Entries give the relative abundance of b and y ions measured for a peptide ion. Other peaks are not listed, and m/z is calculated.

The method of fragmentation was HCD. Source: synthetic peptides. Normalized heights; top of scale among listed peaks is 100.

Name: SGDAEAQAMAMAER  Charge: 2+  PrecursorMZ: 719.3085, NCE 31
145.061 11 b2;
175.119 15 y1;
260.088 71 b3;
304.162 6 y2;
331.125 36 b4;
375.199 15 y3;
460.167 23 b5;
506.239 24 y4;
531.205 17 b6;
577.276 43 y5;
659.263 6 b7;
708.317 59 y6;
730.300 8 b8;
779.354 92 y7;
861.341 2 b9;
907.412 79 y8;
932.378 3 b10;
978.450 100 y9;
1107.492 38 y10;
1178.529 7 y11;
1293.556 1 y12

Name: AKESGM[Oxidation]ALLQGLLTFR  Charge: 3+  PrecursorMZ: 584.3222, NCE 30
175.119 5 y1;
200.139 5 b2;
268.663 1 y4^2;
310.639 5 b6^2;
322.187 7 y2;
329.182 1 b3;
346.158 12 b7^2;
402.700 10 b8^2;
417.745 3 y7^2;
423.235 29 y3;
459.242 4 b9^2;
474.287 1 y8^2;
536.319 48 y4;
551.782 7 b11^2;
620.271 8 b6;
649.403 12 y5;
691.308 45 b7;
706.425 100 y6;
804.392 44 b8;
834.483 64 y7;
917.476 16 b9;
947.567 24 y8;
1045.535 1 b10;
1102.556 8 b11;
1215.640 1 b12

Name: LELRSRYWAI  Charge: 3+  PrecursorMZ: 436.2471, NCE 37
132.102 78 y1;
203.139 21 y2;
243.134 29 b2;
378.230 100 b6^2;
389.218 8 y3;
459.761 26 b7^2;
476.262 30 y7^2;
512.319 5 b4;
532.804 50 y8^2;
552.801 38 b8^2;
588.320 9 b9^2;
597.325 64 y9^2;
795.415 12 y6;
918.516 7 b7;
1104.595 11 b8

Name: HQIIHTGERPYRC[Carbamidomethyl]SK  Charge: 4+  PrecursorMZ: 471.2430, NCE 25
315.180 33 b5^2;
379.209 11 b3;
464.226 22 y11^3;
492.293 33 b4;
539.616 11 y13^3;
576.783 22 y9^2;
582.302 22 y14^3;
627.306 100 y10^2;
695.836 22 y11^2

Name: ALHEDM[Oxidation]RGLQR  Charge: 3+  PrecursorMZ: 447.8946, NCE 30
175.119 13 y1;
185.128 7 b2;
322.187 15 b3;
388.713 100 y6^2;
435.200 1 b7^2;
446.227 11 y7^2;
451.230 2 b4;
473.283 10 y4;
510.748 43 y8^2;
520.253 1 b9^2;
566.257 21 b5;
579.278 77 y9^2;
635.820 1 y10^2

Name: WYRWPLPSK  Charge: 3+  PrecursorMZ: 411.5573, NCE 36
147.113 49 y1;
166.102 6 y3^2;
234.145 84 y2;
331.198 100 y3;
444.282 5 y4;
506.251 40 b3;
523.793 6 y8^2;
541.334 3 y5;
692.330 10 b4

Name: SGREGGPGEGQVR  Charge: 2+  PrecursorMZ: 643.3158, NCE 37
145.061 10 b2;
175.119 100 y1;
274.187 6 y2;
301.162 33 b3;
371.696 6 y7^2;
414.186 9 b9^2;
430.204 19 b4;
459.267 61 y4;
506.726 8 b11^2;
544.247 23 b6;
571.289 6 y11^2;
645.331 7 y6;
698.322 11 b8;
742.384 41 y7;
799.406 50 y8;
827.364 52 b9;
856.427 85 y9;
884.386 20 b10;
985.470 58 y10;
1012.444 54 b11;
1111.513 25 b12

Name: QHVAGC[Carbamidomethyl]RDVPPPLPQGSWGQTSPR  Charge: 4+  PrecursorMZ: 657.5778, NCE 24
272.172 2 y2;
359.204 4 y3;
374.182 4 b10^3;
406.533 2 b11^3;
460.251 4 y4;
512.243 7 b9^2;
552.265 4 y10^2;
560.769 5 b10^2;
588.310 2 y5;
600.791 41 y11^2;
609.296 5 b11^2;
645.331 14 y6;
657.822 100 b12^2;
705.860 11 y13^2;
714.364 25 b13^2;
818.397 2 b23^3;
831.411 5 y7;
855.431 2 b16^2;
918.443 4 y8;
975.464 9 y9;
1023.479 5 b9;
1103.523 4 y10;
1200.576 5 y11

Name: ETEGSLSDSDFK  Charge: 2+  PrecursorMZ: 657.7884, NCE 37
147.113 27 y1;
231.098 22 b2;
294.181 100 y2;
360.140 1 b3;
409.208 18 y3;
478.222 6 y9^2;
496.240 46 y4;
593.267 2 y11^2;
611.267 25 y5;
698.299 70 y6;
811.383 27 y7;
898.415 14 y8;
955.437 31 y9;
1084.479 10 y10

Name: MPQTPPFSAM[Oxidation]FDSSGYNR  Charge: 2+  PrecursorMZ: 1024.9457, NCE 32
175.119 2 y1;
229.101 6 b2;
289.162 2 y2;
357.159 19 b3;
458.207 24 b4;
509.247 5 y4;
596.279 5 y5;
683.311 33 y6;
747.820 13 y13^2;
796.346 100 y14^2;
798.338 4 y7;
846.870 4 y15^2;
945.406 8 y8;
959.425 4 y17^2;
1092.442 5 y9;
1163.479 6 y10;
1250.511 8 y11;
1251.554 2 b11;
1397.579 5 y12;
1494.632 14 y13;
1591.685 40 y14;
1692.732 5 y15

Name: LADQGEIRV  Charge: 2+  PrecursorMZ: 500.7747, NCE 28
185.128 40 b2;
274.187 9 y2;
300.155 14 b3;
351.201 4 y6^2;
387.271 16 y3;
408.714 6 y7^2;
428.214 4 b4;
442.235 4 b8^2;
444.233 3 y8^2;
516.314 7 y4;
573.336 66 y5;
614.278 2 b6;
701.394 34 y6;
816.421 100 y7;
887.458 44 y8

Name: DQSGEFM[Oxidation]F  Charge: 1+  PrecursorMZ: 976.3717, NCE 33
166.086 2 y1;
244.093 64 b2;
313.122 100 y2;
331.125 17 b3;
388.146 10 b4;
460.190 42 y3;
517.189 23 b5;
646.254 13 y5;
664.257 10 b6;
733.286 3 y6;
811.293 2 b7